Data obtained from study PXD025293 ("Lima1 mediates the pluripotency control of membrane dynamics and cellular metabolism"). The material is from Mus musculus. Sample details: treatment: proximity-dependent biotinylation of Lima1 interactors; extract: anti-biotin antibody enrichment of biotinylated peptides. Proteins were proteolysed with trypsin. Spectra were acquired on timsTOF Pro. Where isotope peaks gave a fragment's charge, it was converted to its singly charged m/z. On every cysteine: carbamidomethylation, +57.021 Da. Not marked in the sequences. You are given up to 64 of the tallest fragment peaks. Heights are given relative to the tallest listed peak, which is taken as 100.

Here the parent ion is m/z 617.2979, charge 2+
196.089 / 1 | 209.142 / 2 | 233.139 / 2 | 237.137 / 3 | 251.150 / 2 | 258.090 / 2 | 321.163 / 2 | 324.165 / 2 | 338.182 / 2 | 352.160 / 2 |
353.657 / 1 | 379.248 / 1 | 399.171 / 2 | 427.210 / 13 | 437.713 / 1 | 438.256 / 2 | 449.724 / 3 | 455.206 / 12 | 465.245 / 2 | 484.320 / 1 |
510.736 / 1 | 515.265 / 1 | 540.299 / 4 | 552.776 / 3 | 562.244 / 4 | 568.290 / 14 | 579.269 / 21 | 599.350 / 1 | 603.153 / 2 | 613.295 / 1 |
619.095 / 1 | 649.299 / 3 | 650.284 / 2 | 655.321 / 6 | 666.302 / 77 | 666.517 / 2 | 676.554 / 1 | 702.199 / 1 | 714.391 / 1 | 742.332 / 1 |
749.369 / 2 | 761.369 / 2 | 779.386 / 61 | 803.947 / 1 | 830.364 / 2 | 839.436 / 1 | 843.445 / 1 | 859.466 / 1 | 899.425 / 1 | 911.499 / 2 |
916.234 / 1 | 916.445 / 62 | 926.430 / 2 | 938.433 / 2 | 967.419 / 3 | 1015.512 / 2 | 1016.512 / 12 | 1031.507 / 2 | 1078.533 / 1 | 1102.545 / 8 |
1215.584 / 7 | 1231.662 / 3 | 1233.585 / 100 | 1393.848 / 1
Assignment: MSVHLSPCFR
Assignment confidence: 0.99
Calculated monoisotopic mass: 1232.5794 Da; Mass error: +1.5 ppm; Share of listed intensity explained: 82%; Backbone bonds with an ion: 6 of 9; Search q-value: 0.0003; Observed mass: 1232.581 Da
Ions assigned: 579.27: y4, 666.30: y5, 779.39: y6, 916.45: y7, 1015.51: y8, 1102.55: y9, 455.21: b4, 568.29: b5, 655.32: b6, 562.24: y4-17, 761.37: y6-18, 899.43: y7-17, 449.72: y7-18^2, 427.21: a4, 540.30: a5, 1233.59: precursor, 237.14: int(VH), 251.15: int(HL), 258.09: int(PC), 324.17: int(SVH), 338.18: int(HLS)